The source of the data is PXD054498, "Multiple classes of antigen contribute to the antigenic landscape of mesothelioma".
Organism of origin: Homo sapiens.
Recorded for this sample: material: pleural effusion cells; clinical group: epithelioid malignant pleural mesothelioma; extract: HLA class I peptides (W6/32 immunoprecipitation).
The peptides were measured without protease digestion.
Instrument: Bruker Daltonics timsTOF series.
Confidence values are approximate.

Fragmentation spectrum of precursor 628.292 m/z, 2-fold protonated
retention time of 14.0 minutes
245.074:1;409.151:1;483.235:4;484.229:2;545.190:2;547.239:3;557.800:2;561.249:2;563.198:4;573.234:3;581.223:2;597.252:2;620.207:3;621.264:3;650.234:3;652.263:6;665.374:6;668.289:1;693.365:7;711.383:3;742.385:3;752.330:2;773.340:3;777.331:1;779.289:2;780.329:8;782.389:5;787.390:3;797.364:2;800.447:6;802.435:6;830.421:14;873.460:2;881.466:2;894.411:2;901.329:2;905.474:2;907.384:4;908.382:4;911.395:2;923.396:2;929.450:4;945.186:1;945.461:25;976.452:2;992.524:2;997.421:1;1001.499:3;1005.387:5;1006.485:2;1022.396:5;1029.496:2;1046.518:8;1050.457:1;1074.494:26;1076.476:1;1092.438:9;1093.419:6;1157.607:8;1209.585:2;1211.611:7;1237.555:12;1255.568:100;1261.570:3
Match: YYRPLHDEY
Match probability: 0.99
Mods: none
Elemental formula: C59H78N14O17
Monoisotopic mass: 1254.5669 Da
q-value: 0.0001
Protein's organism: Homo sapiens
Assigned peaks: 483.235 [b3] | 545.190 [y4-H2O] | 563.198 [y4] | 665.374 [a5] | 693.365 [b5] | 773.340 [y6] | 802.435 [a6] | 830.421 [b6] | 929.450 [y7] | 945.461 [b7] | 1074.494 [b8] | 1255.568 [parent]